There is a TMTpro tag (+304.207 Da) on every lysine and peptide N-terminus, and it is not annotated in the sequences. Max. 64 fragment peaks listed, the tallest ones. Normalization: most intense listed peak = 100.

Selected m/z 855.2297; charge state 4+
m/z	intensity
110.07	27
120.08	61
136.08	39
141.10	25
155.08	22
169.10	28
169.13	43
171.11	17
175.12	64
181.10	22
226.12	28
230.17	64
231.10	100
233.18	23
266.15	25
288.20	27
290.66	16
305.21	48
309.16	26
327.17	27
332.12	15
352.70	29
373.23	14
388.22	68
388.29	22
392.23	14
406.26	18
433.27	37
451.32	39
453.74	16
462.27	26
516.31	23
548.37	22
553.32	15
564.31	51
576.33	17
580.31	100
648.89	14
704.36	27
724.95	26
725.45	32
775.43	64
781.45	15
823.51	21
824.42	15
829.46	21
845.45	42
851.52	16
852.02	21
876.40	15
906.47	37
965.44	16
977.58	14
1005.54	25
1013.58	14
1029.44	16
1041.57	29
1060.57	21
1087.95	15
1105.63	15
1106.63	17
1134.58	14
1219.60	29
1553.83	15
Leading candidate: STTKVGNIEIKDLMVGDEASELR [probable]
Error: -3.2 ppm
Matched intensity: 13%
Organism: Homo sapiens
Measured neutral mass: 3416.890 Da
Labelled peaks:
ion	m/z
y(1)	175.12
y(2)	288.20
y(6)	704.36
y(8)	876.40
y(11)	1219.60
b(7)^2+	648.89
b(3)-H2O	576.33
whole tag	305.21

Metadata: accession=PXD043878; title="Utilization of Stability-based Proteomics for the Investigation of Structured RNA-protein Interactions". Organism: Homo sapiens. Experimental condition: strain: LNCaP; material: nuclear lysate. Proteins were subjected to digestion with trypsin. Setup: Orbitrap Exploris 480, HCD.